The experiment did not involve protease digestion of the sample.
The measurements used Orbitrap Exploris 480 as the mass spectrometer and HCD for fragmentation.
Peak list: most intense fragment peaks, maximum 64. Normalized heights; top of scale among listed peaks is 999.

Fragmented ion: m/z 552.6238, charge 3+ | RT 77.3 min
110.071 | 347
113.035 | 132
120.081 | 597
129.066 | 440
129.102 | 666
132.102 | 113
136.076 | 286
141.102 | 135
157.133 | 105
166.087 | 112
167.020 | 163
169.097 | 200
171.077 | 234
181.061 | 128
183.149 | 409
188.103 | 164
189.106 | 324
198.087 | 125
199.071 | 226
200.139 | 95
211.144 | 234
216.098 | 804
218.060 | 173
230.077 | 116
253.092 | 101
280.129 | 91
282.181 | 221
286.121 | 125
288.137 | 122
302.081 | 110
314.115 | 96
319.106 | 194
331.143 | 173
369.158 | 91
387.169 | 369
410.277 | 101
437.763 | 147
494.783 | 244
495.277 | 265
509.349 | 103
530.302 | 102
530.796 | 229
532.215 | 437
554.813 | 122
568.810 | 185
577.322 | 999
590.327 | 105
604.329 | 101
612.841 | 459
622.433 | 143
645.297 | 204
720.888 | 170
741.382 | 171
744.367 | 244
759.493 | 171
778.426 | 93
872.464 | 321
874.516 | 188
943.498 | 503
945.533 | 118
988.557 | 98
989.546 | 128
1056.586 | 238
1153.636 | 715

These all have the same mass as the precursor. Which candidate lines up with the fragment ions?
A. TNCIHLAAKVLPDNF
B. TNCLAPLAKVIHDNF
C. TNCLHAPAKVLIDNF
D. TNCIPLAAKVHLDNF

B
Matching the b and y ions to the spectrum gives 6 for A, 14 for B, 6 for C and 10 for D.

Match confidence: confident, 99%
Peak assignments:
m/z 110.071: imm(H)
m/z 120.081: imm(F)
m/z 141.102: AP-CO internal
m/z 166.087: y1
m/z 169.097: AP internal
m/z 183.149: PL-CO internal
m/z 188.103: a2
m/z 198.087: b2-H2O
m/z 199.071: b2-NH3
m/z 200.139: AK internal
m/z 211.144: PL internal
m/z 216.098: b2
m/z 218.060: NC internal
m/z 230.077: DN internal
m/z 253.092: HD internal
m/z 280.129: y2
m/z 282.181: LAP internal
m/z 288.137: CLA internal
m/z 302.081: b3-NH3
m/z 319.106: b3
m/z 331.143: NCL internal
m/z 410.277: PLAK internal
m/z 532.215: y4
m/z 568.810: y10-NH3^2
m/z 577.322: y10^2
m/z 604.329: y11-NH3^2
m/z 612.841: y11^2
m/z 622.433: PLAKVI internal
m/z 645.297: y5
m/z 720.888: y13^2
m/z 744.367: y6
m/z 872.464: y7
m/z 943.498: y8
m/z 1056.586: y9
m/z 1153.636: y10